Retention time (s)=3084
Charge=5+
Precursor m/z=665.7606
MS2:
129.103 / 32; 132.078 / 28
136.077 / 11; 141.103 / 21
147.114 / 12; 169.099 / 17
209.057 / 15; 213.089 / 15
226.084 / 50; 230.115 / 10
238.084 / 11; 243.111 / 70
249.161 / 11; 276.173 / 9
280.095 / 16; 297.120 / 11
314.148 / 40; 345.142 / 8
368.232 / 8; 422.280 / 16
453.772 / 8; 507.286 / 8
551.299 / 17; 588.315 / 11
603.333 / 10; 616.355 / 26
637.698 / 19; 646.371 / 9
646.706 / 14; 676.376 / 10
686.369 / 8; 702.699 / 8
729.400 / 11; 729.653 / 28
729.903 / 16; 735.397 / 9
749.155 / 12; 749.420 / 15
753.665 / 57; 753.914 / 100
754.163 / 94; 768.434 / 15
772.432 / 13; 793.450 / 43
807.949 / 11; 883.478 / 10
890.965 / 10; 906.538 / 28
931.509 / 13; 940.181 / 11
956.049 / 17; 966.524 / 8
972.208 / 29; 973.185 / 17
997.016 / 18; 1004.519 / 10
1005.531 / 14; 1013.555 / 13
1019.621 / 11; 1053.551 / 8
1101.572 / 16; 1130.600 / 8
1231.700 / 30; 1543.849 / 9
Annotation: y1+ +K (147.114), y3+ +FK (422.280), y6+ +EIE (793.450), y7+ +L (906.538), y7++ (453.772), y8+ +I (1019.621), y10+ +PD (1231.700), y10++ (616.355), y13+ +PNT (1543.849), y13++ (772.432), y14++ +A (807.949), y17++ +PAK (956.049), y17+++ (637.698), y18++ +D (1013.555), b2+ +NQ (243.111), b3+ +A (314.148), b19++ (997.016), y1-H2O+ (129.103), b2-NH3+ (226.084), b3-NH3+ (297.120), b10-NH3+ (1053.551), TQD internal (345.142), PAKA internal (368.232), imm(Y) (136.077)
Matches:
* NQAPPGLYTKTQDPAKAPNTPDILEIEFKK	probable, 90%
Modified residues: none
Formula: C150H238N38O47
Calculated monoisotopic mass: 3323.7402 Da
Explained intensity: 41%

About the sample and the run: Origin (species): Homo sapiens. Digestion was done with trypsin. Fragmentation method: HCD.